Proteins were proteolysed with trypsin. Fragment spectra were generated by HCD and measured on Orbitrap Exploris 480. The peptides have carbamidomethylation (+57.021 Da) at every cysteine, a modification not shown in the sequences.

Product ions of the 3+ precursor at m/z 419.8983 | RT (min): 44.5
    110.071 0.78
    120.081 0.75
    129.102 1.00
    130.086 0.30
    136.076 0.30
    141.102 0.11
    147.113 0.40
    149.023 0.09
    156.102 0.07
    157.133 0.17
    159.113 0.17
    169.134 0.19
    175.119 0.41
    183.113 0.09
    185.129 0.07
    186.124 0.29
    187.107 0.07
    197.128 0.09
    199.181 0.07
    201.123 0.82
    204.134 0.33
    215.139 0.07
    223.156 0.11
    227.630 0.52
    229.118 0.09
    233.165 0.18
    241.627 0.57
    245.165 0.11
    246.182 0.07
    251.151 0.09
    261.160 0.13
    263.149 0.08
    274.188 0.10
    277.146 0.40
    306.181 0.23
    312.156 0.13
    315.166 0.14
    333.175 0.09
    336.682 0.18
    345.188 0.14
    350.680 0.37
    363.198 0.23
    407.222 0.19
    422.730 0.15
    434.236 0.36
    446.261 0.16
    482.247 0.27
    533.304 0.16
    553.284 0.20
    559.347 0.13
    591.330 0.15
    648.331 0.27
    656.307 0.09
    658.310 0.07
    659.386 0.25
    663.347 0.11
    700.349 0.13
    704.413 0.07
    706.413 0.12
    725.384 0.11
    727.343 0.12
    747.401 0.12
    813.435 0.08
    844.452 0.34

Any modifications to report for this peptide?
No, none to report.

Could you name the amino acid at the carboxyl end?
It is arginine (R).

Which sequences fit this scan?
  DIGKPVDVATSR	firm

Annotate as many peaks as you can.
175.119 = y1 | 201.123 = a2 | 229.118 = b2 | 312.156 = int(PVD) | 345.188 = y3-H2O | 363.198 = y3 | 422.730 = y8(2+) | 434.236 = y4 | 533.304 = y5 | 648.331 = y6 | 725.384 = b7 | 747.401 = y7 | 844.452 = y8

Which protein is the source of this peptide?
Carbamoyl phosphate synthase small chain (carA, A0A857DF99), residues 186 to 197.

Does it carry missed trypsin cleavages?
Missed sites: 0.

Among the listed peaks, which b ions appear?
b2 and b7.

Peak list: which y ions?
y1, y3, y4, y5, y6, y7 and y8.